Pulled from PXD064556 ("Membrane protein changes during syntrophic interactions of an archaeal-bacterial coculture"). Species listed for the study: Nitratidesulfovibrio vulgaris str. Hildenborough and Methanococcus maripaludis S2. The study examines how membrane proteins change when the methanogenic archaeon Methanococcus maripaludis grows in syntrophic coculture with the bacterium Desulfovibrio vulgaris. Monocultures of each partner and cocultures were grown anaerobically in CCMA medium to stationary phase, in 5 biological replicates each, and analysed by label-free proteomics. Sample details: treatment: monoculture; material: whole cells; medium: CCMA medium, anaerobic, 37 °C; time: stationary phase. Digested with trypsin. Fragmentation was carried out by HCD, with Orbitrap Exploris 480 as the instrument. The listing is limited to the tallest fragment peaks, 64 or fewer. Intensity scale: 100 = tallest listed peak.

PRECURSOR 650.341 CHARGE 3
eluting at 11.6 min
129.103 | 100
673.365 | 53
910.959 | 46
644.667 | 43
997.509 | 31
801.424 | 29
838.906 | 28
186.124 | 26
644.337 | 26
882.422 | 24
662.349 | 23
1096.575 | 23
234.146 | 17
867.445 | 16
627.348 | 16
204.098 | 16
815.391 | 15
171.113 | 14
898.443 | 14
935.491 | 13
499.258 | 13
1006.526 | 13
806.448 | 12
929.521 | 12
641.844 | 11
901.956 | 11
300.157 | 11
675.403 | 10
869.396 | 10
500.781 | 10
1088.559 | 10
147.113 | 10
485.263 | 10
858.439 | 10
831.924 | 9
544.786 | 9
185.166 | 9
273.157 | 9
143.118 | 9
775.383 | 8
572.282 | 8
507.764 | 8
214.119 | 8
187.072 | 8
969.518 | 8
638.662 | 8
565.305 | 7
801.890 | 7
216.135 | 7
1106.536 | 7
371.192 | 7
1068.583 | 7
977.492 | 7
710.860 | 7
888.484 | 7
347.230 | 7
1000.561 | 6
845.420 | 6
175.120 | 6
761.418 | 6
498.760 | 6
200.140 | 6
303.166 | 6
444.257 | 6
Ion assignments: {"y1 +K": 147.11, "y2 +S": 234.15, "y3 +I": 347.23, "y6 +AEK": 675.40, "y7 +M": 806.45, "y8 +E": 935.49, "y9 +A": 1006.53, "y13²⁺": 710.86, "y14²⁺ +E": 775.38, "y15²⁺ +L": 831.92, "y16²⁺ +A": 867.45, "y17²⁺ +S": 910.96, "b2 +KS": 216.14, "b8": 815.39, "b10²⁺ +KA": 507.76, "b11²⁺ +E": 572.28, "b15²⁺": 801.89, "b16²⁺ +I": 858.44, "b17²⁺ +S": 901.96, "y1-H2O": 129.10, "b10-H2O²⁺": 498.76, "parent-H2O³⁺": 644.34, "parent-NH3³⁺": 644.67}
Best hit: KSALENGDKAEMAEKISK
Probability: 0.99
Could also be: nothing close
PTMs: none; Formula: C81H141N23O30S; Cleavages seen: 13 of 17; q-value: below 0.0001; Precursor neutral mass: 1948.001 Da
Probably co-isolated: GKSPEDTKEDTVGLETSR [z=3] - y1 175.12, b2 186.12, b3 273.16, y6 662.35, y7 761.42, y9 977.49, y10 1106.54